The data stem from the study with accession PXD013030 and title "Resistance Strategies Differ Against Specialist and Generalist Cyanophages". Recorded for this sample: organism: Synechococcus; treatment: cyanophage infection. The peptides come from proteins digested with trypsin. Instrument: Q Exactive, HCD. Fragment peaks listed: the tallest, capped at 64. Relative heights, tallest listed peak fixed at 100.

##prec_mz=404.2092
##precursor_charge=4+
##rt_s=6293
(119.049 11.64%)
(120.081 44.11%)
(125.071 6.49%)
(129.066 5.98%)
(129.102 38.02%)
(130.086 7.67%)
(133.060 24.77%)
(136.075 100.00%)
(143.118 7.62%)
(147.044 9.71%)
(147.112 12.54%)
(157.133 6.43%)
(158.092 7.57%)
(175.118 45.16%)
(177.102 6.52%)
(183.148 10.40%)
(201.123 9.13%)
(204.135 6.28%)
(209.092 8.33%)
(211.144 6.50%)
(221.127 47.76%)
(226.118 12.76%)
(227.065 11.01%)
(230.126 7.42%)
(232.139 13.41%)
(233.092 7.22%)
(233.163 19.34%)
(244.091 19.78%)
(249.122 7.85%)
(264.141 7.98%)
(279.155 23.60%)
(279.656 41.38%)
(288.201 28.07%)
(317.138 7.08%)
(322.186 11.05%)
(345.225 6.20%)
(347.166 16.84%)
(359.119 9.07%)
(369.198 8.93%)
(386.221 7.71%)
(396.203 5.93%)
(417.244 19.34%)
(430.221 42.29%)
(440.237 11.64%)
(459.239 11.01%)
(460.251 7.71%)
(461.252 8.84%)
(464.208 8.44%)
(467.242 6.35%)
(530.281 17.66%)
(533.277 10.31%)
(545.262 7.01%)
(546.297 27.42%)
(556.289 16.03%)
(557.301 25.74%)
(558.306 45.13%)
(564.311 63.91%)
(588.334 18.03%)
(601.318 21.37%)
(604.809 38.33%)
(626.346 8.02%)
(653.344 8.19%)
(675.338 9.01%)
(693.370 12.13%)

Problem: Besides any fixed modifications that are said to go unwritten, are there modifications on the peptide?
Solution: None to report.

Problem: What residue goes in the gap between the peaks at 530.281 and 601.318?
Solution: The gap equals 71.037 and corresponds to alanine (A), which has a residue mass of 71.037.

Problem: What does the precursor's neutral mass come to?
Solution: The calculation (m/z − 1.00728) × 4 returns 1612.808 Da.

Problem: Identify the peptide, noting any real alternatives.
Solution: YNKPPQDGLAAHFR [very strong]

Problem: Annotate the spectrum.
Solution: 120.08 immonium F | 136.08 immonium Y | 158.09 y1-NH3 | 175.12 y1 | 230.13 y3(2+) | 322.19 y2 | 530.28 y4 | 556.29 y10(2+) | 601.32 y5 | 604.81 y11(2+)

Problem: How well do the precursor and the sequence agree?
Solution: The error is -2.1 ppm relative to the theoretical m/z of 404.2100.

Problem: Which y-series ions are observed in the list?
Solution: y1, y2, y3, y4, y5, y10 and y11.